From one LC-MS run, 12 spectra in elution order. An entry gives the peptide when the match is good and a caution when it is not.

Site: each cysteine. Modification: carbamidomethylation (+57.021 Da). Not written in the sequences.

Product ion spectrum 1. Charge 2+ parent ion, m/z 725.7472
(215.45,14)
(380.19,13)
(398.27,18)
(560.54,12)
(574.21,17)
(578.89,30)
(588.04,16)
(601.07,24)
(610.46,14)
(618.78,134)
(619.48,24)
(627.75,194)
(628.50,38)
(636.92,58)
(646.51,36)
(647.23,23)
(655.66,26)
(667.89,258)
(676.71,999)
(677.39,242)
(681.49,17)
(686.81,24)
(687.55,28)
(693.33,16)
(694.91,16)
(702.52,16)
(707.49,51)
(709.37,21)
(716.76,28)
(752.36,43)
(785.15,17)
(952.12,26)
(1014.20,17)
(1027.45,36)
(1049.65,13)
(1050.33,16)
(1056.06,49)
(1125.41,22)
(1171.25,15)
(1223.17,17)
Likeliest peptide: ARS(ph)HS(ph)PSS(ph)PER
Probability: 85%
Alternatives: ARS(ph)HS(ph)PS(ph)SPER, probability 5%
Theoretical neutral mass: 1449.4840 Da | Measured neutral mass: 1449.480 Da
Ions assigned for the leading candidate:
b5-H3PO4	601.07
precursor-H3PO4(2+)	676.71
precursor-H2O(2+)	716.76
y6	752.36
b8-H3PO4	952.12
b8	1050.33
y9-H3PO4	1125.41

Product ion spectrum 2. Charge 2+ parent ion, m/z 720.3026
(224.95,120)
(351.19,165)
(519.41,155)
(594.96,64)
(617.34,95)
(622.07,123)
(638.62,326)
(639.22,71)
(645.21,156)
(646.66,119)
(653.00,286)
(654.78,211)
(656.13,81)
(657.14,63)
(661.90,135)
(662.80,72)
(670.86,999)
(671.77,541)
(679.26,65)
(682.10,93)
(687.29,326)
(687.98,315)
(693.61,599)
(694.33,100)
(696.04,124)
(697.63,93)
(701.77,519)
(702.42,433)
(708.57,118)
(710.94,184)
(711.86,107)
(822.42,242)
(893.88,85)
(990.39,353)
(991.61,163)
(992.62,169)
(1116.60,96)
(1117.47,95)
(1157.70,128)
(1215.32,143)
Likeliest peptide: SHGS(ph)PAPSTSSTSR via the M+1 peak
Probability: 80%
Alternatives: S(ph)HGSPAPSTSSTSR via the M+1 peak, probability 10%
Measured neutral mass: 1438.591 Da (M+1 peak)
Ions assigned for the leading candidate:
b2	224.95
b4-H3PO4	351.19
b6-H3PO4 or y5-H2O	519.41
b6	617.34
y6	638.62
precursor-H3PO4(2+)	670.86
precursor-H2O(2+)	710.94
y8	822.42
y10	990.39
y12-H3PO4	1116.60
y11	1157.70

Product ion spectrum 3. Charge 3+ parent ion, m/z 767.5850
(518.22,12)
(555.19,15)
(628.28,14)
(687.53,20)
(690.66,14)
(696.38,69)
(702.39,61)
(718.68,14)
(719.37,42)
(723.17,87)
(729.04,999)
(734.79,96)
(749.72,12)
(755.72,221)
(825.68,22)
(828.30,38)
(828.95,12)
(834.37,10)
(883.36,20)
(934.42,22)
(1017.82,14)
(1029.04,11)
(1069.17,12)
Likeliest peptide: EHS(ph)PDS(ph)DTYHS(ph)GDDKNEK
Probability: 55%
Alternatives: EHS(ph)PDSDTY(ph)HS(ph)GDDKNEK, probability 10%; EHS(ph)PDSDT(ph)YHS(ph)GDDKNEK, probability 10%; EHS(ph)PDS(ph)DT(ph)YHSGDDKNEK, probability 5%; other, probability 20%
Measured neutral mass: 2299.733 Da
Ions assigned for the leading candidate:
y11(2+)	687.53
precursor-H3PO4(3+)	734.79
b13-H2O(2+)	825.68
y13(2+)	828.30
y15(2+)	934.42

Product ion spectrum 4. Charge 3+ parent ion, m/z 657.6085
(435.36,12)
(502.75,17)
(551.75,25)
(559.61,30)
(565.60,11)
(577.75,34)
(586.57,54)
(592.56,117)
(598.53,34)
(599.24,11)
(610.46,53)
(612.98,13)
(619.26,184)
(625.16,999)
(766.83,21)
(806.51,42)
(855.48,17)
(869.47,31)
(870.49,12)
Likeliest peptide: S(ph)RS(ph)TS(ph)KSKPNVPAESR
Probability: 10%
Alternatives: S(ph)RSTS(ph)KS(ph)KPNVPAESR, probability 10%; S(ph)RS(ph)TSKS(ph)KPNVPAESR, probability 10%; SRS(ph)TS(ph)KS(ph)KPNVPAESR, probability 5%; other, probability 65%
Measured neutral mass: 1969.804 Da
Ions assigned for the leading candidate:
y5	559.61
b4	592.56
precursor-H3PO4(3+)	625.16
b14-H3PO4(2+)	806.51

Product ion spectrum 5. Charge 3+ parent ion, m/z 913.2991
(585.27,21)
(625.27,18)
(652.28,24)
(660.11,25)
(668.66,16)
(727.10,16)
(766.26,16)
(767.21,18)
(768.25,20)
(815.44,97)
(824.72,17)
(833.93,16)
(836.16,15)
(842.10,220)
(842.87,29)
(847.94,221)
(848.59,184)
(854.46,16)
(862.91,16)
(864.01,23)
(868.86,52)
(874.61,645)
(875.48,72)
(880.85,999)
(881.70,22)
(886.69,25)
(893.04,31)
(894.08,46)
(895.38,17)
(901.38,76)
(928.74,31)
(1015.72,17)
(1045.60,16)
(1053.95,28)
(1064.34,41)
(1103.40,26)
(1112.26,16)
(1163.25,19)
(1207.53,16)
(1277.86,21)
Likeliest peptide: WKAEGHS(ph)DEES(ph)DS(ph)EGSDSESSSR
Probability: 30%
Alternatives: WKAEGHS(ph)DEES(ph)DSEGS(ph)DSESSSR, probability 15%; WKAEGHSDEES(ph)DS(ph)EGS(ph)DSESSSR, probability 5%; WKAEGHS(ph)DEESDS(ph)EGS(ph)DSESSSR, probability 5%; other, probability 45%
Measured neutral mass: 2736.875 Da
Ions assigned for the leading candidate:
y6	652.28
b11-H3PO4(2+)	660.11
y15(2+)	874.61
precursor-H3PO4(3+)	880.85
b15-H3PO4(2+)	894.08

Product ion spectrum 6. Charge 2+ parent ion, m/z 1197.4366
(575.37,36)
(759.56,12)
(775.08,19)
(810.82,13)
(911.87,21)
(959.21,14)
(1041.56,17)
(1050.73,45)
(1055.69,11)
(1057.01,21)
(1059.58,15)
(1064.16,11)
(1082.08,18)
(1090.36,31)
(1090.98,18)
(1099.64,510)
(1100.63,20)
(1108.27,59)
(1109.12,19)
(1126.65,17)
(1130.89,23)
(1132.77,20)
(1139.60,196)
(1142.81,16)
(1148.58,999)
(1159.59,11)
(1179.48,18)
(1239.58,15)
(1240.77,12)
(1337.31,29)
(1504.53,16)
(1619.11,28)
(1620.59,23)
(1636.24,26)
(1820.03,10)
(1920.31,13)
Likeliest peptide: VVCDADDS(ph)DS(ph)DVVS(ph)DKSGKR
Probability: 65%
Alternatives: VVCDADDS(ph)DS(ph)DVVSDKS(ph)GKR, probability 15%; other, probability 20%
Measured neutral mass: 2392.859 Da
Ions assigned for the leading candidate:
y5	575.37
y16-H3PO4(2+)	911.87
b9-H3PO4	959.21
b9	1057.01
y19-NH3(2+)	1139.60
precursor-H3PO4(2+)	1148.58
y11	1337.31
y14-H3PO4	1636.24

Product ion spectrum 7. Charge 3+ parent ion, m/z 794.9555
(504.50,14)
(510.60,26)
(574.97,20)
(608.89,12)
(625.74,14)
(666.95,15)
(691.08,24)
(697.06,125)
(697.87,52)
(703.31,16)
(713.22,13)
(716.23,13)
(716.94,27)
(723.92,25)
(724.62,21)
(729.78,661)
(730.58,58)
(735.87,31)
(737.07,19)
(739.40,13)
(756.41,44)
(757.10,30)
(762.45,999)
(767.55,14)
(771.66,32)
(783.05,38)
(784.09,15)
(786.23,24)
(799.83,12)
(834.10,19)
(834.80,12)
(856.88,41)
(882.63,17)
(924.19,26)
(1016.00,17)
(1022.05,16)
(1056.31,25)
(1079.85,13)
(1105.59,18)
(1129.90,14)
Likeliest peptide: ARIYS(ph)S(ph)DS(ph)DEGSEEDKAQR
Probability: 55%
Alternatives: ARIYS(ph)S(ph)DSDEGS(ph)EEDKAQR, probability 15%; ARIY(ph)SS(ph)DS(ph)DEGSEEDKAQR, probability 5%; other, probability 25%
Measured neutral mass: 2381.845 Da
Ions assigned for the leading candidate:
y10(2+)	574.97
y13-H3PO4(2+)	724.62
precursor-H3PO4(3+)	762.45
y14(2+)	856.88
b18-H3PO4(2+)	1056.31

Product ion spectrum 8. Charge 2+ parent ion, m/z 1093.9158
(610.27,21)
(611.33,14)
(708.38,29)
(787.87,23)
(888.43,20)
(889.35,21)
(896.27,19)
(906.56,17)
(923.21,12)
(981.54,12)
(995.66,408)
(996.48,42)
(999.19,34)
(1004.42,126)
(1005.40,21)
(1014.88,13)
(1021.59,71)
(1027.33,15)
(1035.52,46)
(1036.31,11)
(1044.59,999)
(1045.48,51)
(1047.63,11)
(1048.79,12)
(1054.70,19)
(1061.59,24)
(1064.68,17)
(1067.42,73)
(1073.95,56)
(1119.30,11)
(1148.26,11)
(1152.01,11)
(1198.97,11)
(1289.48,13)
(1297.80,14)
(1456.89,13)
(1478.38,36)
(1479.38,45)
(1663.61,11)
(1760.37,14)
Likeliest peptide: AKILS(ph)DS(ph)EDCEEKCGER via the M+1 peak
Probability: 75%
Alternatives: other, probability 25%
Measured neutral mass: 2185.817 Da (M+1 peak)
Ions assigned:
b6-H3PO4	610.27
b6	708.38
y14-H3PO4(2+)	888.43
y7-H2O	889.35
b8-H3PO4	906.56
b8	1004.42
b8 iso1	1005.40
b9-H3PO4	1021.59
precursor-H3PO4(2+)	1044.59
y8	1067.42
y11	1478.38

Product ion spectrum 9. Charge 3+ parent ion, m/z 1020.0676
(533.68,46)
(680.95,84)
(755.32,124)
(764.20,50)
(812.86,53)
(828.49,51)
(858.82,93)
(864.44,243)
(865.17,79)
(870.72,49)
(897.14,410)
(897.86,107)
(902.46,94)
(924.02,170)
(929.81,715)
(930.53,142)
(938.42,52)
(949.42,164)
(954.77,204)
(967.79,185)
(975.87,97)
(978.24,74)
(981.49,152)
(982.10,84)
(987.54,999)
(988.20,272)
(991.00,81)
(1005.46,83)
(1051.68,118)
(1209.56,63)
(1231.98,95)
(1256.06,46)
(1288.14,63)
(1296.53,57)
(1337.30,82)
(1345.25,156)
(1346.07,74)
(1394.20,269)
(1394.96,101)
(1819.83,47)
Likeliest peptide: ASIPQTDEDS(ph)T(ph)EDS(ph)EEEARKQPVEK
Probability: 35%
Alternatives: ASIPQT(ph)DEDST(ph)EDS(ph)EEEARKQPVEK, probability 25%; ASIPQT(ph)DEDS(ph)TEDS(ph)EEEARKQPVEK, probability 20%; other, probability 20%
Measured neutral mass: 3057.181 Da
Ions assigned for the leading candidate:
y12(2+)	755.32
y13-H3PO4(2+)	764.20
y13(2+)	812.86
y14-H3PO4(2+)	828.49
b14(2+)	858.82
y22-H3PO4(3+) or y21(3+)	897.14
y22(3+)	929.81
y15(2+) or y23(3+)	967.79
precursor-H3PO4(3+)	987.54
b16(2+)	988.20
y16(2+)	1051.68
y21-H3PO4(2+)	1296.53
y22-H3PO4(2+) or y21(2+)	1345.25
y22(2+)	1394.20

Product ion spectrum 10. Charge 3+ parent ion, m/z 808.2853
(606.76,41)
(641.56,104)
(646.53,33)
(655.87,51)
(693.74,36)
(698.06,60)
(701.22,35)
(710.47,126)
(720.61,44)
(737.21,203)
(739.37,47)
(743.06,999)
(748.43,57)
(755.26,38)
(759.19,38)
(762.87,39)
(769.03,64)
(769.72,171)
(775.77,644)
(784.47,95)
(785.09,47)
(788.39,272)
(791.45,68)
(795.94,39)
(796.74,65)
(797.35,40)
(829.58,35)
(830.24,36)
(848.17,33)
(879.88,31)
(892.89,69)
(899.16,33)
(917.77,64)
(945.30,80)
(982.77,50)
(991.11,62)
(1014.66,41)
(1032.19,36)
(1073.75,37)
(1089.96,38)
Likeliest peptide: AKGGEEEEDT(ph)S(ph)DS(ph)DSDGLTLK
Probability: 65%
Alternatives: AKGGEEEEDTS(ph)DS(ph)DS(ph)DGLTLK, probability 10%; AKGGEEEEDT(ph)S(ph)DSDS(ph)DGLTLK, probability 10%; AKGGEEEEDT(ph)SDS(ph)DS(ph)DGLTLK, probability 5%
Measured neutral mass: 2421.834 Da
Ions assigned for the leading candidate:
b12-H3PO4(2+)	655.87
b7	701.22
b13-H3PO4(2+)	739.37
precursor-H3PO4(3+)	775.77
b13(2+) or y13-H2O(2+)	788.39
b14-H3PO4(2+)	796.74
b9	945.30
b18-H3PO4(2+)	982.77
b20-H3PO4(2+)	1089.96

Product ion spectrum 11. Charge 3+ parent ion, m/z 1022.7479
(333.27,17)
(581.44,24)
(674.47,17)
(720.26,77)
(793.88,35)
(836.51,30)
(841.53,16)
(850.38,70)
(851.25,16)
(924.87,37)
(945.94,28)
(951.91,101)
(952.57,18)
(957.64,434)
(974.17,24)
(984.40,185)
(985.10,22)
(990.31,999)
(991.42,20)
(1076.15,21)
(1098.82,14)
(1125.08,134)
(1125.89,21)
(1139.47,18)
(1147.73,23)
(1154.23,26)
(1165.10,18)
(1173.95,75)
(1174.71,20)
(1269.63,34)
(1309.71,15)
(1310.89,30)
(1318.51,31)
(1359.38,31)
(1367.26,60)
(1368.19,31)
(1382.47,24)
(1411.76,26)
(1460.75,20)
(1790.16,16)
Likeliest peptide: HIVNGAKPNTES(ph)EEIS(ph)S(ph)EDDELVGEK
Probability: 65%
Alternatives: HIVNGAKPNT(ph)ESEEIS(ph)S(ph)EDDELVGEK, probability 15%; HIVNGAKPNT(ph)ES(ph)EEIS(ph)SEDDELVGEK, probability 5%; other, probability 15%
Measured neutral mass: 3065.222 Da
Ions assigned for the leading candidate:
y3	333.27
b11(2+)	581.44
y6	674.47
b14(2+)	793.88
b15(2+)	850.38
b16-H2O(2+)	924.87
b25(3+)	974.17
precursor-H3PO4(3+)	990.31
y19-H3PO4(2+)	1125.08
b20-H3PO4(2+)	1147.73
y19(2+)	1173.95
b23-H3PO4(2+)	1318.51
y12-H3PO4	1382.47
b25-H3PO4(2+)	1411.76

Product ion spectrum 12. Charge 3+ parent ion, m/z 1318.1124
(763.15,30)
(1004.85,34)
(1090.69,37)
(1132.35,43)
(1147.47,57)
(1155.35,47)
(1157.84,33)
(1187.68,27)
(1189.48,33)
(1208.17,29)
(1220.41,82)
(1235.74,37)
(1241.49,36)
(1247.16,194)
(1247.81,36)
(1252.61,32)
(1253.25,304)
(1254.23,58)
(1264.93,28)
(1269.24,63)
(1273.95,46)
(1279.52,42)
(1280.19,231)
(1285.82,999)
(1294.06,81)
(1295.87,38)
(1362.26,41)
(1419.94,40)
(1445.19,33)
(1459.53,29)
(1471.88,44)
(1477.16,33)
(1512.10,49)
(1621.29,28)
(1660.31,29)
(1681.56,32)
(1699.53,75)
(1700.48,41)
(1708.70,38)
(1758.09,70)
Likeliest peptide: GNLKDFINDDDDEEEGEEDEGS(ph)DS(ph)GDS(ph)EDDVGHK
Probability: 55%
Alternatives: other, probability 45%
Measured neutral mass: 3951.315 Da
Ions assigned:
b10	1132.35
b11	1247.16
precursor-H3PO4(3+)	1285.82
y22(2+)	1295.87
b12	1362.26
b29(2+)	1699.53

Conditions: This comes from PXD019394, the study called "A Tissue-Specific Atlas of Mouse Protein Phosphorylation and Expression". Sample source (organism): Mus musculus. Part of a tissue atlas of mouse protein expression and phosphorylation across nine tissues. These runs hold brain protein expression profiled by GeLC-MS, with 12 gel slices, and testis phosphoproteome profiled by SCX fractionation and IMAC enrichment, with 12 fractions each injected twice. Conditions of this sample: run type: fraction series; material: testis; extract: phosphopeptides, SCX-IMAC enrichment; fraction: 11. Digestion: trypsin. Precursors were fragmented using CID; instrument: LTQ Orbitrap. Fragments were measured at unit resolution, so match them within 0.5 m/z.